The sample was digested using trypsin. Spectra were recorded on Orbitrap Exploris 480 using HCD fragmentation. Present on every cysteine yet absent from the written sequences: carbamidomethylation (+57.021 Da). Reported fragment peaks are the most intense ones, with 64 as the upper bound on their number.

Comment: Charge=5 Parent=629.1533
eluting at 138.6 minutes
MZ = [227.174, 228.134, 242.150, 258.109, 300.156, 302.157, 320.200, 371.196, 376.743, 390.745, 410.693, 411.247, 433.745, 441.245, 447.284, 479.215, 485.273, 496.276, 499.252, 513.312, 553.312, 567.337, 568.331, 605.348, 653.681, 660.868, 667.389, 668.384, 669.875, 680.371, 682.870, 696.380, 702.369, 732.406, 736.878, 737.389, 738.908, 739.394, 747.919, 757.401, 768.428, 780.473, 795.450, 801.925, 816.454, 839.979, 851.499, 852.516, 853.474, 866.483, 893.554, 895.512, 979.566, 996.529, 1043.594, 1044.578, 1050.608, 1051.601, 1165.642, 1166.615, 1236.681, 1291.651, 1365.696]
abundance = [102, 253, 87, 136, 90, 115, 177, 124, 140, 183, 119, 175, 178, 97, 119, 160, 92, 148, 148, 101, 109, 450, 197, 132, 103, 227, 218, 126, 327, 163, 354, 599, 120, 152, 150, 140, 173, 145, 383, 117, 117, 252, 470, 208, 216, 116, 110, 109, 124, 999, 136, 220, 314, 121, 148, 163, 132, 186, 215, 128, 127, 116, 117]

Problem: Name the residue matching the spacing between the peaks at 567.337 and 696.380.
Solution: Delta = 129.043; match: glutamate (E) (residue mass 129.043).

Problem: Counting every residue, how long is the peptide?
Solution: Length: 32 residues.

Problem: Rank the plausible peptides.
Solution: KRPDAVIIATGSEVGLAVGAADALAVEGVHVR - confident, 99%

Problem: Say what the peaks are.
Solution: 227.17 int. II, 228.13 int. AVG, 242.15 int. GLA, 258.11 int. AAD, 300.16 int. DAL, 371.20 int. ADAL, 390.75 b7(2+), 411.25 y3, 433.75 y8(2+), 447.28 b8(2+), 496.28 int. PDAVI, 567.34 y5, 568.33 b5, 605.35 b12(2+), 660.87 b13-18(2+), 667.39 b6, 669.88 b13(2+), 682.87 y14(2+), 696.38 y6, 732.41 y15(2+), 738.91 b15-18(2+), 747.92 b15(2+), 780.47 b7, 795.45 y7, 839.98 b17(2+), 866.48 y8, 893.55 b8, 979.57 y9, 1050.61 y10, 1165.64 y11, 1236.68 y12

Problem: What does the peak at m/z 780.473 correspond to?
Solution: You are looking at b7 at m/z 780.473, which corresponds to the first 7 residues (KRPDAVI), charge 1+.

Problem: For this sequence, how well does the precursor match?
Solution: Taking 629.1534 as the calculated m/z, the error equals -0.2 ppm.

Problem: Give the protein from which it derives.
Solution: Transketolase (cbbT2, Q1LJ23), residues 545 to 576.